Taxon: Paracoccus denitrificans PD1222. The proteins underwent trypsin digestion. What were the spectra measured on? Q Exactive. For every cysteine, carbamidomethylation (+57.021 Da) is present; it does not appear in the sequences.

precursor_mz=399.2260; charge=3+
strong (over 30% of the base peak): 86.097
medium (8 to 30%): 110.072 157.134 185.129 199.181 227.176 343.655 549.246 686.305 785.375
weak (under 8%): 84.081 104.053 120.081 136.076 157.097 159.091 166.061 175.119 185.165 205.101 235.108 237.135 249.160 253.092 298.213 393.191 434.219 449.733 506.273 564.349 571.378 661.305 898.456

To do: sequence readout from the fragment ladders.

Charge 3+ and m/z 399.2260 put the neutral mass of the precursor at 1194.656 Da.

Beginning at water plus a proton (19.018), read the y ions from the C-terminus:
y1 175.119: +156.101 = R
y3 434.219: +259.100 = possibly C(+57.02) + V, or M + Q (order not shown)
y4 549.246: +115.027 = D
y5 686.305: +137.059 = H
y6 785.375: +99.070 = V
y7 898.456: +113.081 = L/I
The gap from the last y ion to the whole peptide (MH+) is 297.21, which corresponds to a gap, not read here

Beginning at a proton (1.007), read the b ions from the N-terminus:
b2 185.129: +184.122 = possibly A + L/I (order not shown)
b3 298.213: +113.084 = L/I

Together the steps give <gap 184.122>LLVHD<gap 259.100>R, with each open stretch written as its mass. L is written for L/I.

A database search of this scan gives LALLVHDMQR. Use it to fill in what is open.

184.122 = LA (calculated 184.121)
259.100 = MQ (calculated 259.099)
Whole peptide: calculated 1194.654 Da, measured 1194.656.

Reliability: secure
Assignments:
ion	m/z
Imm-L/I	86.097
a(2)+	157.134
y(5)+	686.305
b(2)+	185.129
y(5)++	343.655
y(4)+	549.246
Imm-H	110.072
y(6)+	785.375
internal LL-CO	199.181
internal LL	227.176
y(3)+	434.219
y(1)+	175.119
b(3)+	298.213
y(6)++	393.191
y(7)+	898.456
y(7)++	449.733
y(8)++	506.273
internal HD	253.092
internal VH	237.135
Imm-M	104.053